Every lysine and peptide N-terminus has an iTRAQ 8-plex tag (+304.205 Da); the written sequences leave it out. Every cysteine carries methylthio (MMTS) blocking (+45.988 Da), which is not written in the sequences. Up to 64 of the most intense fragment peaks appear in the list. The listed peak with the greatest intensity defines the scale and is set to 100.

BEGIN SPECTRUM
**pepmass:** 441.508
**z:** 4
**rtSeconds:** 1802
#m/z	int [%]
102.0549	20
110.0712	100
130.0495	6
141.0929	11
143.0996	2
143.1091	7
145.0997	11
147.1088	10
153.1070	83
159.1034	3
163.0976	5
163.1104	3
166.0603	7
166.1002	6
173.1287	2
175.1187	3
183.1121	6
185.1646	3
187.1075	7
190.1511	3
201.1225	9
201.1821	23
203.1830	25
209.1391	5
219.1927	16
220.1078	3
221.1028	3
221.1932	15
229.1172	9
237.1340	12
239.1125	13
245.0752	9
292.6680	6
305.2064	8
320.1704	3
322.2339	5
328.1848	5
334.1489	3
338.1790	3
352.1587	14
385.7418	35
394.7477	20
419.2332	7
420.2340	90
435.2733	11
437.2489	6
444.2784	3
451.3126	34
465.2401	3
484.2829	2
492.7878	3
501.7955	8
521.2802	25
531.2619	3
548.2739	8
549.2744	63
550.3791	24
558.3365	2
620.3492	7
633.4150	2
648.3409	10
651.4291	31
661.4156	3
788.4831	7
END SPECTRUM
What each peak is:
- imm. H, 110.07
- b(1), 420.23
- b(2), 549.27
- y(4)-H2O 2+, 385.74
- y(1), 451.31
- y(3), 651.43
- a(2), 521.28
- y(2), 550.38
- imm. E, 102.05
- y(4) 2+, 394.75
- internal-DVH, 352.16
- internal-HT, 239.11
- y(5)-H2O 2+, 435.27
- b(3), 648.34
- internal-EV, 229.12
- internal-TV, 201.12
- y(6) 2+, 501.80
- cleaved tag, 305.21
- y(4), 788.48
- a(3), 620.35
- p-NH3 4+, 437.25
- internal-TV-H2O, 183.11
- internal-VID, 328.18
- y(6)-H2O 2+, 492.79
- internal-IDVH, 465.24
- b(2)-H2O, 531.26
- internal-VHT, 338.18
- internal-VHT-H2O, 320.17
- y(5) 2+, 444.28
- y(7) 2+, 558.34
- y(3)-H2O, 633.42
Top candidate: DEVIDVHTVK - 99%
Modified residues: only the fixed ones | Molecular formula: C64[13C]14H131N19[15N]2O24 | Monoisotopic mass: 1762.0086 Da | Intensity explained: 65% | Cleavages seen: 9 of 9 | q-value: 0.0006 | Precursor neutral mass: 1762.003 Da | Residues the ladder does not order: none

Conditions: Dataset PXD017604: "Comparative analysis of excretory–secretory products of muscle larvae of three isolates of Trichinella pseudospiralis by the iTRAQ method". The specimen is from Trichinella pseudospiralis. Recorded for this sample: material: excretory-secretory products of muscle larvae; time: muscle larva stage; isolates mixed: USA, Australia, Russia (2 channels each). Digestion of the proteins employed trypsin. Instrument: Q Exactive.